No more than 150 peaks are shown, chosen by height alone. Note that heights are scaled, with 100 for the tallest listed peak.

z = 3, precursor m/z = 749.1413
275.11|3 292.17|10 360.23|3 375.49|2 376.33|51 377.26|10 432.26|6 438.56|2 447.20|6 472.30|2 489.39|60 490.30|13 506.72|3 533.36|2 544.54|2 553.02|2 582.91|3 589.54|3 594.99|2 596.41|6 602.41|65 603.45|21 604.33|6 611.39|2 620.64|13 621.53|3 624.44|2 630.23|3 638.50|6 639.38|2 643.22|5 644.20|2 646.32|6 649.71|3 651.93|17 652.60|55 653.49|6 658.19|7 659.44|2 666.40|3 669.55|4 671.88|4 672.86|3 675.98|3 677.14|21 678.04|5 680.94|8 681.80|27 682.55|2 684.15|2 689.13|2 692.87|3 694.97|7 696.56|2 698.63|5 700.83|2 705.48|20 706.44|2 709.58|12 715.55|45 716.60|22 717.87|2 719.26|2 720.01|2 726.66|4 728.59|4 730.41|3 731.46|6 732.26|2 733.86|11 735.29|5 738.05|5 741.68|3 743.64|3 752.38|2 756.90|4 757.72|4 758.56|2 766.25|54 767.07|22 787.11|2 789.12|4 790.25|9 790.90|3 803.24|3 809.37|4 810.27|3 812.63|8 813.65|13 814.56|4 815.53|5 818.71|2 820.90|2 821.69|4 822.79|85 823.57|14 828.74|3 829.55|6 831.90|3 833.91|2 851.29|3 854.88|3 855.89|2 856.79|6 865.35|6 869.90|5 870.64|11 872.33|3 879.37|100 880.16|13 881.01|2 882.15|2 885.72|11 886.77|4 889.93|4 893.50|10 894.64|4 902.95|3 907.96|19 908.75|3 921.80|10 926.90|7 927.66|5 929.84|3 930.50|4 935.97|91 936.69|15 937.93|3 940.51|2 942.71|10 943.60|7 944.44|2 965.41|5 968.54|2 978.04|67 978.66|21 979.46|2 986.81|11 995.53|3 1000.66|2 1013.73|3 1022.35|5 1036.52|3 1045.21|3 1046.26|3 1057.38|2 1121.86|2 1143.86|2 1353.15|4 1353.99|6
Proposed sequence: YQPFK(+229.16)PLSIGGIIILK(+229.16) (near certain)
Molecular formula: C104[13C]8H183N21[15N]2O24
Monoisotopic mass: 2244.4015 Da
Error: +0.2 ppm
Share of listed intensity explained: 58%
Cleavages seen: 9 of 15
Source protein: 26S proteasome non-ATPase regulatory subunit 1 (PSMD1, Q99460)
Taxon: Homo sapiens
Residues whose order the peaks leave open: Y1-Q2, P3-K5, P6-I9
Fragment assignments: 292.17 [b2], 376.33 [y1], 377.26 [y1 iso1], 489.39 [y2], 490.30 [y2 iso1], 602.41 [y3], 603.45 [y3 iso1], 652.60 [b9(2+)], 677.14 [y11(2+)], 709.58 [b11(2+)], 715.55 [y4], 716.60 [y4 iso1], 766.25 [b12(2+)], 813.65 [b13-H2O(2+)], 822.79 [b13(2+)], 879.37 [b14(2+)], 885.72 [y6], 886.77 [y6 iso1], 893.50 [b5], 894.64 [b5 iso1], 935.97 [b15(2+)], 942.71 [y7], 943.60 [y7 iso1], 978.04 [y14(2+)]

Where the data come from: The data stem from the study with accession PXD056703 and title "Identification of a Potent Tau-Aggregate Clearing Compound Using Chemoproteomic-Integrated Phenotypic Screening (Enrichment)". Derived from Homo sapiens. Chemoproteomic target identification for a tau-aggregate clearing compound: SH-SY5Y cells were treated with photoaffinity/alkyne probe compounds with or without excess competitor compound, and probe-labelled proteins were enriched and quantified by TMT multiplexing. The study aims to find the protein targets (e.g. ER thioredoxin-domain proteins) that mediate tau aggregate clearance. Recorded for this sample: strain: SH-SY5Y; material: cell lysate; extract: streptavidin enrichment of probe-labelled proteins. For digestion, trypsin was used. How were the spectra acquired? On Orbitrap Fusion Lumos, using CID. Fragments were measured at unit resolution, so match them within 0.5 m/z.